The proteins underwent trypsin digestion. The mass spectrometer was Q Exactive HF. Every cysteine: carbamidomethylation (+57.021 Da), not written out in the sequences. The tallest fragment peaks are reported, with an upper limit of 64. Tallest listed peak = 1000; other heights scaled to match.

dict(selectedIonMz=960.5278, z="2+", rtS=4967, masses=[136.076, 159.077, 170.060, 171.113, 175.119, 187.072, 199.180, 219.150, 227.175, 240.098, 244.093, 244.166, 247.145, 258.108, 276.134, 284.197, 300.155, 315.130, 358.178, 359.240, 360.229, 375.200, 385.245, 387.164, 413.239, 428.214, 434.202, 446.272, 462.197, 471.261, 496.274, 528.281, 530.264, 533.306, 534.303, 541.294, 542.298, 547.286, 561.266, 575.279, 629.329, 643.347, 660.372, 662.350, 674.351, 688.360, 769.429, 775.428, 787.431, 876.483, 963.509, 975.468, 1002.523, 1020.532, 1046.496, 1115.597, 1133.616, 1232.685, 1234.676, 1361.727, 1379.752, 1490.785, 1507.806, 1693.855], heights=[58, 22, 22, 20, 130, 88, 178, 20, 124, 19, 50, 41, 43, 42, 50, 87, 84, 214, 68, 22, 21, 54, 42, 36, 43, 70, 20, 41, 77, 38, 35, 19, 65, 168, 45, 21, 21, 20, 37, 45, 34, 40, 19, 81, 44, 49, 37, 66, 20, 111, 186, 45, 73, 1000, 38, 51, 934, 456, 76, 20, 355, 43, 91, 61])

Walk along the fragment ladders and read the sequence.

The precursor sits at m/z 960.5278 with charge 2+, so the neutral mass is 1919.041 Da.

y ions: C-terminus first, starting mass water plus a proton (19.018):
y1 175.119: +156.101 = R
y(n) 446.272: +271.153 = a stretch of undetermined residues
y(n) 533.306: +87.034 = S
y(n) 662.350: +129.044 = E
y(n) 775.428: +113.078 = L/I
y(n) 876.483: +101.055 = T
y(n) 963.509: +87.026 = S
y(n) 1020.532: +57.023 = G
y(n) 1133.616: +113.084 = L/I
y(n) 1232.685: +99.069 = V
y(n) 1379.752: +147.067 = F
y(n) 1507.806: +128.054 = Q
y(n) 1693.855: +186.049 = perhaps A + D, or E + G (order unknown)
Step from the last y ion to MH+: 226.19 = a stretch of undetermined residues

With a proton (1.007) as the starting point, the b ladder from the N-terminus reads:
b2 227.175: +226.168 = maybe L/I + L/I
b3 284.197: +57.022 = G
b4 413.239: +129.042 = E
b5 541.294: +128.055 = Q
b6 688.360: +147.066 = F
b7 787.431: +99.071 = V

Putting the steps together: <gap 226.168>GEQFVLGSTLES<gap 271.153>R. This is not a full sequence. Read L as L or I.

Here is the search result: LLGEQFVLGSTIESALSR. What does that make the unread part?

The gap of 226.168 is LL, calculated 226.168.
The gap of 271.153 is ALS, calculated 271.153.
Whole peptide: calculated 1919.036 Da, measured 1919.041.

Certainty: 0.99
Interpreted peaks: y10 1020.53; y11 1133.62; y12 1232.69; y13 1379.75; internal GEQ 315.13; y9 963.51; a2 199.18; y5 533.31; y1 175.12; b2 227.18; y8 876.48; y14 1507.81; internal GE 187.07; b3 284.20; internal LGE 300.16; y6 662.35; internal GEQF 462.20; y10-18 1002.52; internal LGEQ 428.21; y7 775.43; y16 1693.86; internal QFV 375.20; y11-18 1115.60; internal QF 276.13; b6 688.36; internal FV 247.15; b4 413.24; y14-17 1490.79; internal EQ 258.11; a4 385.25; y4 446.27; b7-18 769.43; internal SA 159.08; internal FVL 360.23; b5 541.29; b7 787.43; internal FV-28 219.15; y13-18 1361.73; internal LG 171.11; internal EQ-18 240.10; a6 660.37